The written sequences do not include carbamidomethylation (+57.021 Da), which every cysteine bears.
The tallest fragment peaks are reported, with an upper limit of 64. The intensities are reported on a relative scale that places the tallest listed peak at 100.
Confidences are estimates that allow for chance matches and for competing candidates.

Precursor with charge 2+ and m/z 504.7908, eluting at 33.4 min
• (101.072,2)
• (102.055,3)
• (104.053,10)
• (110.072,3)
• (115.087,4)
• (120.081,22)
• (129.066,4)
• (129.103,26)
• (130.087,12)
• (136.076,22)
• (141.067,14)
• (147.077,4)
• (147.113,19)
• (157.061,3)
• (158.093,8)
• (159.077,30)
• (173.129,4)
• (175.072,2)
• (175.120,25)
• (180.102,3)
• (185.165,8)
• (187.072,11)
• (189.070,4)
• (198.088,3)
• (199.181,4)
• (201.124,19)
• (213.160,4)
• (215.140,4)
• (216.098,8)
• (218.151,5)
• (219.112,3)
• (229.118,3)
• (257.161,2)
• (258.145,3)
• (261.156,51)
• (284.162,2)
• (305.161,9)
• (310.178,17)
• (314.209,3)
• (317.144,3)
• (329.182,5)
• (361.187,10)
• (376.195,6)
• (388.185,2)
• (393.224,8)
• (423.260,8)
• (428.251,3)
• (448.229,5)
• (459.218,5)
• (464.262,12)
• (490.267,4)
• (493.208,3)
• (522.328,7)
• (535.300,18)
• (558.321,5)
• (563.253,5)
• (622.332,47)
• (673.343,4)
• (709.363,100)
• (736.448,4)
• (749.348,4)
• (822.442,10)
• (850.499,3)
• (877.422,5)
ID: SANTIVLYK
Match probability: 0.99
Other candidates: n/a
Formula: C46H77N11O14
Theoretical neutral mass: 1007.5651 Da
Cleavages seen: 6 of 8
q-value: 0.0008
Residues whose order the peaks leave open: S1-A2, T4-I5
Fragment annotation: 159.077 b2; 129.103 y1-18; 136.076 imm(Y); 147.113 y1; 310.178 y2; 141.067 b2-18; 130.087 y1-17; 423.260 y3; 522.328 y4; 329.182 int. NTI; 736.448 y6; 314.209 int. TIV; 850.499 y7; 428.251 int. NTIV
Likely also present: ADISSAAAFR [z=2] - 175.120 y1; 187.072 b2; 393.224 y3; 464.262 y4; 535.300 y5; 622.332 y6; 709.363 y7; 822.442 y8

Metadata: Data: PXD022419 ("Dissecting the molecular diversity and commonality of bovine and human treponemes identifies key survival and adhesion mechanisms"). Sample details: organism: Treponema pedis; material: cell pellet. Digestion protease: trypsin. Instrument of acquisition: Q Exactive.